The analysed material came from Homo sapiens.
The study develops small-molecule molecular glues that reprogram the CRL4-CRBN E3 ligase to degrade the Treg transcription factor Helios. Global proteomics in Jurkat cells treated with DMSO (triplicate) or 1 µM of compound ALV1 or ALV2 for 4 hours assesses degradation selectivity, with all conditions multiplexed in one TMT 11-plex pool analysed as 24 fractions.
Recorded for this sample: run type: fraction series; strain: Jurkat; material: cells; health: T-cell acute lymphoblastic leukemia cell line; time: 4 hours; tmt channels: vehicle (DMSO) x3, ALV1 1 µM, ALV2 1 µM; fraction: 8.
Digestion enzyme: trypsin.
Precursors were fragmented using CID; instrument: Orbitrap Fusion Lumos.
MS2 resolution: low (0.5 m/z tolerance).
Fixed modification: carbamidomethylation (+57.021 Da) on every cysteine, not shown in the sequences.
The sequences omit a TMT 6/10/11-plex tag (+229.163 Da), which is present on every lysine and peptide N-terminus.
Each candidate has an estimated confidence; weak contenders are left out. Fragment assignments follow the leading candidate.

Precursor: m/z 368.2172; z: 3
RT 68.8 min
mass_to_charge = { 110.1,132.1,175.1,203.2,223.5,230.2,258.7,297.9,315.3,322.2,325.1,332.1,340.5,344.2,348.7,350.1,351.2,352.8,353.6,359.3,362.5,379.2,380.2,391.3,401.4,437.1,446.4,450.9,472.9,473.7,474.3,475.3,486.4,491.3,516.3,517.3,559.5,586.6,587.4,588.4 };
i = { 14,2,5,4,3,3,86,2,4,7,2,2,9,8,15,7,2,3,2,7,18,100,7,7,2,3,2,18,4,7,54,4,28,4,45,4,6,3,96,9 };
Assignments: 110.1 (H immonium), 175.1 (y1), 258.7 (y4(2+)), 315.3 (y5(2+)), 322.2 (y2), 362.5 (precursor-H2O(3+)), 379.2 (y3), 380.2 (y3 isotope), 391.3 (b5(2+)), 446.4 (a2), 474.3 (b2), 475.3 (b2 isotope), 516.3 (y4), 517.3 (y4 isotope), 559.5 (a3), 587.4 (b3), 588.4 (b3 isotope)
Assignment: PFLHGFR 99%
Mods: only the fixed ones | Formula: C51[13C]4H80N13[15N]O10 | Calculated monoisotopic mass: 1101.6286 Da | Mass error: +1.0 ppm | Bond coverage: 5 of 6 | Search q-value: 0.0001 | Organism: Homo sapiens | Neutral mass: 1101.630 Da | Order not shown by the fragments: P1-F2